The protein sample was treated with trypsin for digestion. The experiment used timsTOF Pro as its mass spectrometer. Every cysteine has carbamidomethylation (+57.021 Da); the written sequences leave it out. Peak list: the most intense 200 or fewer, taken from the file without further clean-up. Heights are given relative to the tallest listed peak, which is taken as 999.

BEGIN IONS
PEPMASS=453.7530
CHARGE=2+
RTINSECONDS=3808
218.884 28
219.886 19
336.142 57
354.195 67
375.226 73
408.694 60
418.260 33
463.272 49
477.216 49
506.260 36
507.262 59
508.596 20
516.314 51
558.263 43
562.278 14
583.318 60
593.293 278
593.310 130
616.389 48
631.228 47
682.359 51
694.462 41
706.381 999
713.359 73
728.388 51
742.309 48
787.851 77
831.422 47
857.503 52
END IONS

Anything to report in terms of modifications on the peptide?
No, none to report.

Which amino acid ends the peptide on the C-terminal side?
K = lysine.

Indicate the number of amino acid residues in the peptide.
Residue count: 8.

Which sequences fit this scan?
* TVISMIDK (99%)

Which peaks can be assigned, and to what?
* 375.226 = y3
* 506.260 = y4
* 593.293 = y5
* 706.381 = y6

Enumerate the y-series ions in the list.
y3, y4, y5 and y6.

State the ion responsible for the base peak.
m/z 706.381 = y6; the last 6 residues (ISMIDK), charge 1+.

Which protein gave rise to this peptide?
Small ribosomal subunit protein bS20 (rpsT, A5FA35), residues 50 to 57.